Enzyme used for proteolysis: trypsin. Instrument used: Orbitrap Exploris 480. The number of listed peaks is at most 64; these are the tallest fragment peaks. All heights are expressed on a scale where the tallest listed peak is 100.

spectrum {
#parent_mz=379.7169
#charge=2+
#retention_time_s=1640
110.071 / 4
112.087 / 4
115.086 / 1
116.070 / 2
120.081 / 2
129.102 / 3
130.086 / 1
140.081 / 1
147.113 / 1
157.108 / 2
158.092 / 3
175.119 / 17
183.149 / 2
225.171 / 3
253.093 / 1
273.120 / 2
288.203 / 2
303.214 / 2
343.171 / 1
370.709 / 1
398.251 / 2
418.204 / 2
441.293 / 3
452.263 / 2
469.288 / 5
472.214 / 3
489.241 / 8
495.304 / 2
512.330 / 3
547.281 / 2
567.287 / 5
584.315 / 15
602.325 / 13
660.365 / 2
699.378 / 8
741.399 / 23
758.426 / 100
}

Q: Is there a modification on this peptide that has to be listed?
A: None.

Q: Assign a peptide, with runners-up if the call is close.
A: RLAGADR - 0.98

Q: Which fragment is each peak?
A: imm R-NH3 at 112.087; y1-H2O at 157.108; y1-NH3 at 158.092; y1 at 175.119; y2-NH3 at 273.120; y3-H2O at 343.171; precursor-H2O^2 at 370.709; b4 at 398.251; y4 at 418.204; a5 at 441.293; b5-NH3 at 452.263; b5 at 469.288; y5-NH3 at 472.214; y5 at 489.241; b6-NH3 at 567.287; b6 at 584.315; y6 at 602.325; precursor at 758.426

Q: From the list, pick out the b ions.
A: b4, b5 and b6.

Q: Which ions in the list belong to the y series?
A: y1, y4, y5 and y6.

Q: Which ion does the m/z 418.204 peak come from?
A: The ion at m/z 418.204 is y4, corresponding to the last 4 residues (GADR), charge 1+.

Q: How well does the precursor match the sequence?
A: The theoretical m/z is 379.7170, which gives an error of -0.3 ppm.